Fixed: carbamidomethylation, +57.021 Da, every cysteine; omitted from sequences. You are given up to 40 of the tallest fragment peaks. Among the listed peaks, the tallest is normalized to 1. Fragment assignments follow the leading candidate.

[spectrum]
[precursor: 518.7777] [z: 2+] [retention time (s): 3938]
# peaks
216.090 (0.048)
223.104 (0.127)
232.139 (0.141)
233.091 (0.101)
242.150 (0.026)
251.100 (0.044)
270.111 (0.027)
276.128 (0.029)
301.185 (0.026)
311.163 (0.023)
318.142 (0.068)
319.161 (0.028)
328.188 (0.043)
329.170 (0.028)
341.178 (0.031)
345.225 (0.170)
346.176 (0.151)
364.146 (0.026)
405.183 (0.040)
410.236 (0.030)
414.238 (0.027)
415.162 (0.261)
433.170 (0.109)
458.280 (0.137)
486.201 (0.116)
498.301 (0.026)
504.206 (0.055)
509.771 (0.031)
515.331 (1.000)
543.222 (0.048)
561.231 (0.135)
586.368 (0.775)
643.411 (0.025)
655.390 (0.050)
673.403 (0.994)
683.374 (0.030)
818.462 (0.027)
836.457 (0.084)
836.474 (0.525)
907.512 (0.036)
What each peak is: y(2) at 232.14 | internal AGL at 242.15 | y(3) at 345.23 | b(3) at 364.15 | b(4)-H2O at 433.17 | y(5)-NH3 at 498.30 | b(5)-H2O at 504.21 | parent-H2O^2 at 509.77 | y(5) at 515.33 | b(6)-H2O at 561.23 | y(6) at 586.37 | y(7)-H2O at 655.39 | y(7) at 673.40 | y(8)-H2O at 818.46 | y(8) at 836.46 | y(9) at 907.51
Rank 1: EAYSAGLIGR
Reliability: 0.99
Competing matches: none
Modified residues: none; Theoretical neutral mass: 1035.5349 Da; Explained intensity: 65%; Protein: NADH dehydrogenase [ubiquinone] flavoprotein 1, mitochondrial (ndufv1.L, Q8AVD7); Taxon: Xenopus laevis; Neutral mass: 1035.541 Da

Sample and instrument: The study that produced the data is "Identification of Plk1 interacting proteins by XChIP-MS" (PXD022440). Source organism: Xenopus laevis. Experimental condition: material: chromatin immunoprecipitate from sperm nuclei replicated in egg extract; extract: formaldehyde cross-linked chromatin immunoprecipitation, in-gel tryptic digest. Enzymatic digestion was performed using trypsin. Source instrument: TripleTOF 4600.